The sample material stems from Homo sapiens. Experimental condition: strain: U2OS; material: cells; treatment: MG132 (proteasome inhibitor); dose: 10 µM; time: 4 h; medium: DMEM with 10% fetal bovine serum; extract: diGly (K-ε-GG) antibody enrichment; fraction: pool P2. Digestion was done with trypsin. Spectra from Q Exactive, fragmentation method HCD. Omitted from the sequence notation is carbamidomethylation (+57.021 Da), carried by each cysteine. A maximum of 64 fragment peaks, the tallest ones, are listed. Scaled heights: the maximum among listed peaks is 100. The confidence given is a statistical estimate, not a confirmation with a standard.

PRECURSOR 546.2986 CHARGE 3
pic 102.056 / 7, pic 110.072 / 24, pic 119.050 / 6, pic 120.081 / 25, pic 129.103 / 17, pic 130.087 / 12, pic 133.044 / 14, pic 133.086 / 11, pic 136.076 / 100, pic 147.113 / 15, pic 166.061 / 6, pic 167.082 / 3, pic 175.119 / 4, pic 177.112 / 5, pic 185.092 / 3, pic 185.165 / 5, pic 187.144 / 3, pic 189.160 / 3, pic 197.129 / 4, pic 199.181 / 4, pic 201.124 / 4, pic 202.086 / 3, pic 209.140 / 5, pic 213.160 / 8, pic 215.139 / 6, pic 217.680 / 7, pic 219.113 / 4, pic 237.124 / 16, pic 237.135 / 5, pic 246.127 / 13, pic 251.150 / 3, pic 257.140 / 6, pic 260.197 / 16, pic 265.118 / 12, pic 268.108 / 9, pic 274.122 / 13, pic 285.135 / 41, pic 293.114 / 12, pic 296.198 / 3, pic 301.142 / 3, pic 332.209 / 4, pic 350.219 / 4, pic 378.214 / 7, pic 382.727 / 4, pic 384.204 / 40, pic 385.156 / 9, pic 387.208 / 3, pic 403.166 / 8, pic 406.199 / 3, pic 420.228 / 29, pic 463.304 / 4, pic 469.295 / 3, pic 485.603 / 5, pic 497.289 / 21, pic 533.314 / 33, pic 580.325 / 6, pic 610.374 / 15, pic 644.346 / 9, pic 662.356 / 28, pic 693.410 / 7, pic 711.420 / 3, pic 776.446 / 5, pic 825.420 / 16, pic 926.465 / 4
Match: FHVLLTTYEICLK
Probability: 99%
PTMs: only the fixed ones | Calculated monoisotopic mass: 1635.8695 Da | Precursor mass error: +2.8 ppm | Explained intensity: 85% | Bond coverage: 11 of 12 | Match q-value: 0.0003 | Source protein: Chromodomain-helicase-DNA-binding protein 1-like (CHD1L, Q86WJ1) | Position in protein: 146-158
Fragment annotation: 136.08 is immonium Y; 285.14 is b2; 384.20 is b3; 533.31 is y4; 420.23 is y3; 662.36 is y5; 120.08 is immonium F; 110.07 is immonium H; 497.29 is b4; 129.10 is y1-H2O; 825.42 is y6; 260.20 is y2; 237.12 is TY-CO internal; 147.11 is y1; 610.37 is b5; 133.04 is immonium C(cam); 274.12 is IC internal; 246.13 is IC-CO internal; 265.12 is TY internal; 293.11 is YE internal; 130.09 is y1-NH3; 644.35 is y5-H2O; 385.16 is EIC-H2O internal; 213.16 is VL internal; 403.17 is EIC internal; 693.41 is b6-H2O; 102.06 is immonium E; 257.14 is a2; 215.14 is LT internal; 185.17 is VL-CO internal; 237.14 is HV internal; 209.14 is HV-CO internal; 197.13 is LT-H2O internal; 926.47 is y7; 350.22 is HVL internal; 463.30 is HVLL internal; 187.14 is LT-CO internal; 469.30 is a4; 406.20 is YEI internal; 387.21 is ICL internal; 711.42 is b6